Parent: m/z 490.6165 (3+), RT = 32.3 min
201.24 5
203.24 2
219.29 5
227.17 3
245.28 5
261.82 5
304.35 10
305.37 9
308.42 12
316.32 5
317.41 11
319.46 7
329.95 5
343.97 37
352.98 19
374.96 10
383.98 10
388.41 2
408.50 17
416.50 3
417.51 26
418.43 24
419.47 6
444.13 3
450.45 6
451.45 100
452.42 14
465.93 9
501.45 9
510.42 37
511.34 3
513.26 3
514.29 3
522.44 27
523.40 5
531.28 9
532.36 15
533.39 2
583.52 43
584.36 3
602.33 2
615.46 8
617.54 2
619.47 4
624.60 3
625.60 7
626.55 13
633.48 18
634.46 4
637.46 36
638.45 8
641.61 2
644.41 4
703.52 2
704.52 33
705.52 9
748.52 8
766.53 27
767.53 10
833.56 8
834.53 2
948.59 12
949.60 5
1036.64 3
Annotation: 451.45 = y1 | 522.44 = y2 | 261.82 = y2^2+ | 637.46 = y3 | 319.46 = y3^2+ | 766.53 = y4 | 383.98 = y4^2+ | 532.36 = b2 | 633.48 = b3 | 317.41 = b3^2+ | 704.52 = b4 | 352.98 = b4^2+ | 833.56 = b5 | 417.51 = b5^2+ | 948.59 = b6 | 510.42 = b7^2+ | 619.47 = y3-H2O | 748.52 = y4-H2O | 374.96 = y4-H2O^2+ | 615.46 = b3-H2O | 343.97 = b4-H2O^2+ | 408.50 = b5-H2O^2+ | 465.93 = b6-H2O^2+ | 501.45 = b7-H2O^2+ | 452.42 = y1 isotope | 523.40 = y2 isotope | 533.39 = b2 isotope | 634.46 = b3 isotope | 638.45 = y3 isotope | 705.52 = b4 isotope | 767.53 = y4 isotope | 834.53 = b5 isotope | 949.60 = b6 isotope
Sequences that fit:
- (itraq8)-LNTAEDAK(itraq8)	very high, 99%
Modifications: an iTRAQ 8-plex tag on the N-terminus and an iTRAQ 8-plex tag on K8; Chemical formula: C49[13C]14H108N16[15N]2O21; Calculated mass: 1468.8347 Da; Mass error: -4.8 ppm; Intensity explained: 73%; Bond coverage: 6 of 7; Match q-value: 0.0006; Observed mass: 1468.828 Da

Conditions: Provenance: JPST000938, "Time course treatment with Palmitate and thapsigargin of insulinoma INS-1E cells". Source species: Rattus rattus. Sample details: material: INS-1E insulinoma cells; strain: INS-1E. Proteins were cut into peptides with trypsin. Tandem mass spectra were obtained on LTQ Orbitrap Velos by means of CID fragmentation. Fragment masses are of low resolution, good to about 0.5 m/z.